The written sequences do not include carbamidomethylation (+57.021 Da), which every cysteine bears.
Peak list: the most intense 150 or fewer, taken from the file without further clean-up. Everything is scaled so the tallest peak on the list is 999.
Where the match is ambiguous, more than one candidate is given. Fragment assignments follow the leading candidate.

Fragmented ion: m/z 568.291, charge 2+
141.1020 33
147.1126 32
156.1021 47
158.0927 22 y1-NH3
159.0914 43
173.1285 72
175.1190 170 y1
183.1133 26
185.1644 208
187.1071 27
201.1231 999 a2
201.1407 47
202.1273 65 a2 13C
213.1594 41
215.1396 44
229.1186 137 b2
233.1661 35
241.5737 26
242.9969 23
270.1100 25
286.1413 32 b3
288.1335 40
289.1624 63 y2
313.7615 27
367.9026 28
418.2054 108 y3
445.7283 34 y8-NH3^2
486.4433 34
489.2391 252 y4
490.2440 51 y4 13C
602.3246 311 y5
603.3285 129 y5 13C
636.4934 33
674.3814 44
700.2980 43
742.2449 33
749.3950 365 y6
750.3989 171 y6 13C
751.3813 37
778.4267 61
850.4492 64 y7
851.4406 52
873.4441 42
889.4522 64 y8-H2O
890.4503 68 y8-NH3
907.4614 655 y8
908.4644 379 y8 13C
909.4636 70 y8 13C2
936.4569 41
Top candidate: DIGTFLAENR
Chance of being right: 99%
Alternatives: -
PTMs: none
Formula: C49H78N14O17
Intensity explained: 77%
From protein: 3-ketoacyl-ACP synthase (B9G79_16920, A0A1Z3NCC4)
Precursor neutral mass: 1134.567 Da

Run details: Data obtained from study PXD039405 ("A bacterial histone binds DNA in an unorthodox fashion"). Proteolysis was carried out with trypsin. Fragmentation technique: HCD.